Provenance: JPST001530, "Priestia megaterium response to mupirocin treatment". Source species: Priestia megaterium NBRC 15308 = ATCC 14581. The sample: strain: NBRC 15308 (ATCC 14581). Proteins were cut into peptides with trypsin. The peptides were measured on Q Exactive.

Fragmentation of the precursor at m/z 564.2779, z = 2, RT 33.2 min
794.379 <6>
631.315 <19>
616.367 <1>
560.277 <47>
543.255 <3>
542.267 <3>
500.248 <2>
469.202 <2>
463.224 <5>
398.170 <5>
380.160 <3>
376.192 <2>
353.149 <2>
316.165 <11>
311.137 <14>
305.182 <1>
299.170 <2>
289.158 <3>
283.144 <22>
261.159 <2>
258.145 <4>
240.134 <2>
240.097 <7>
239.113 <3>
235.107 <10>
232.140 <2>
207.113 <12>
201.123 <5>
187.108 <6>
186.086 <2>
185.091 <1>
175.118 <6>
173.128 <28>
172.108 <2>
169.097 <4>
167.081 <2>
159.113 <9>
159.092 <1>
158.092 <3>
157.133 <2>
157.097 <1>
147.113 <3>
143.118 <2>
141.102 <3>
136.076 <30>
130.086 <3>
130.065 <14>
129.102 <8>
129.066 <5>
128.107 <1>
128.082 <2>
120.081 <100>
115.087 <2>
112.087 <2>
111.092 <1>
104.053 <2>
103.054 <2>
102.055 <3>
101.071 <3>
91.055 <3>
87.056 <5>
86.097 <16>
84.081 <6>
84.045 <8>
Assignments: 175.118: y1 +R, 232.140: y2 +G, 289.158: y3 +G, 376.192: y4 +S, 463.224: y5 +S, 560.277: y6 +P, 631.315: y7 +A, 316.165: y7++, 794.379: y8 +Y, 187.108: b2 +VS, 158.092: y1-NH3, 542.267: y6-H2O, 543.255: y6-NH3, 169.097: b2-H2O, 159.113: a2, 157.097: int PS-CO, 167.081: int PS-H2O, 185.091: int PS, 207.113: int SF-CO, 235.107: int SF, 283.144: int FY-CO, 311.137: int FY, 380.160: int SFY-H2O, 398.170: int SFY, 112.087: R-NH3 immonium, 120.081: F immonium, 136.076: Y immonium
Putative peptide: VSFYAPSSGGR
Est. probability: 0.99
PTMs: none
Formula: C50H74N14O16
Share of listed intensity explained: 68%
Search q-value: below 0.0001
Protein match: Amidase enhancer domain protein (lytB, A0A0B6AHN6)
Protein positions: 310-320
Residues the ladder does not order: V1-S2